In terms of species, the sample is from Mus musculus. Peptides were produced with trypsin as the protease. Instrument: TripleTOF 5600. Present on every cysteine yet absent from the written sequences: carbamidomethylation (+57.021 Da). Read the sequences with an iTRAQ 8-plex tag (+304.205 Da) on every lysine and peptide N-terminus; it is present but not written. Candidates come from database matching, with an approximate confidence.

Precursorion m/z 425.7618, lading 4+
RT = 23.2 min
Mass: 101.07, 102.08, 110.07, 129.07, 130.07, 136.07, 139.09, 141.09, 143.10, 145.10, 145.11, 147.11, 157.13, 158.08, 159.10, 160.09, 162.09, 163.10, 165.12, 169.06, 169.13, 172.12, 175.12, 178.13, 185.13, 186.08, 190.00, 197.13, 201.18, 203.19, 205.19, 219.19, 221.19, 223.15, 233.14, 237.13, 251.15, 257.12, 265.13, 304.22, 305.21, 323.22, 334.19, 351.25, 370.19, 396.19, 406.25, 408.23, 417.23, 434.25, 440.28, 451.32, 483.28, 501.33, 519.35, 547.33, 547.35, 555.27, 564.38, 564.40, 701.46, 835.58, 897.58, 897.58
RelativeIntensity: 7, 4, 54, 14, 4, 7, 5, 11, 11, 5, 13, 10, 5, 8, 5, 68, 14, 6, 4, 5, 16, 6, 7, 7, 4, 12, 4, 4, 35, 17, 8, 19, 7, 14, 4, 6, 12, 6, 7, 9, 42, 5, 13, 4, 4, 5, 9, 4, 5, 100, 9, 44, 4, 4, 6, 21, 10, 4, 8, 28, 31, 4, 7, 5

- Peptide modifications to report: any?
  No.

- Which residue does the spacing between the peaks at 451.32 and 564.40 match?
  The gap equals 113.08 and corresponds to leucine or isoleucine (L/I), which has a residue mass of 113.08.

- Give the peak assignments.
  451.32: y1+
564.40: y2+
701.46: y3+
897.58: y5+
434.25: b1+
547.33: b2+
519.35: a2+
257.12: AGQ internal
334.19: PVH internal
101.07: imm(Q)
110.07: imm(H)

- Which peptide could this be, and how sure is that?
  1) ELAGQPVHLK | 99%

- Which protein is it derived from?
  Calpain-1 catalytic subunit (Capn1, O35350), residues 451 to 460.

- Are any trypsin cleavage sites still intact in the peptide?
  No missed cleavages.